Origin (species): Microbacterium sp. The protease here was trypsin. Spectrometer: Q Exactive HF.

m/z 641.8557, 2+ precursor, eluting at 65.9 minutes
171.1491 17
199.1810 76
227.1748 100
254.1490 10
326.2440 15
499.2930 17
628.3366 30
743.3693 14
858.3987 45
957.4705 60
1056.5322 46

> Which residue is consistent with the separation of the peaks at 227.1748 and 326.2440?
The gap comes to 99.0692. The residue that fits is valine (V), residue mass 99.0684.

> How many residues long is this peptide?
Peptide length = 11 residues.

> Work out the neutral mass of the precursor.
(m/z − 1.00728) × 2 = 1281.697 Da.

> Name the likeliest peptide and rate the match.
ILVVDDEPNIR, probability 0.99

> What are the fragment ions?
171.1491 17 unassigned
199.1810 76 a2+
227.1748 100 b2+
254.1490 10 unassigned
326.2440 15 b3+
499.2930 17 y4+
628.3366 30 y5+
743.3693 14 y6+
858.3987 45 y7+
957.4705 60 y8+
1056.5322 46 y9+

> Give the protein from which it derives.
Transcriptional regulator (NS220_17450, A0A147FBV9, Microbacterium testaceum), residues 6 to 16 (other genes whose proteins hold it: 4).

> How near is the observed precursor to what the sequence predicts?
The expected m/z is 641.8537, making the error +3.1 ppm.